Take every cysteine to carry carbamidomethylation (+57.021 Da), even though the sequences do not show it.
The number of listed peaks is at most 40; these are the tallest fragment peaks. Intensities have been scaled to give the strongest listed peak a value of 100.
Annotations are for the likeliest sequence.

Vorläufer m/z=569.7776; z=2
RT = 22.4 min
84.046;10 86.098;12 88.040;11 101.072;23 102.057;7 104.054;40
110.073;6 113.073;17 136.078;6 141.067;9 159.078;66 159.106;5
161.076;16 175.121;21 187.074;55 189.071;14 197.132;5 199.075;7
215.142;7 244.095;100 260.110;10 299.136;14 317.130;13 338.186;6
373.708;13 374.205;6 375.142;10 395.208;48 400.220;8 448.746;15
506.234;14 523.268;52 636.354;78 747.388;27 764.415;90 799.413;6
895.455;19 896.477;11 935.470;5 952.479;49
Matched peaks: 84.046 immonium Q-17; 86.098 immonium L/I; 88.040 a1; 101.072 immonium Q; 104.054 immonium M; 136.078 immonium Y; 159.078 a2; 161.076 internal GM-28; 175.121 y1; 187.074 b2; 189.071 internal GM; 244.095 b3; 260.110 internal MQ; 317.130 internal GMQ; 338.186 y2; 395.208 y3; 523.268 y4; 636.354 y5; 747.388 y6-17; 764.415 y6; 895.455 y7; 952.479 y8
Call: DAGMQLQGYR
Assignment confidence: high, 99%
Modifications: none; Error: +14.9 ppm; Matched intensity: 82%; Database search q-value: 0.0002; From protein: Aspartate aminotransferase, mitochondrial (GOT2, P00505); Taxon: Homo sapiens; Observed mass: 1137.541 Da; Order taken from the database: D1-A2

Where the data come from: Sample origin: Homo sapiens. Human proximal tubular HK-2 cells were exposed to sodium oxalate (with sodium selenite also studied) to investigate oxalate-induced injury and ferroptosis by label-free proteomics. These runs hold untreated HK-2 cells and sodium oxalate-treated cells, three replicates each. Conditions of this sample: strain: HK-2; material: cells. Digestion: trypsin. Setup: Q Exactive, HCD.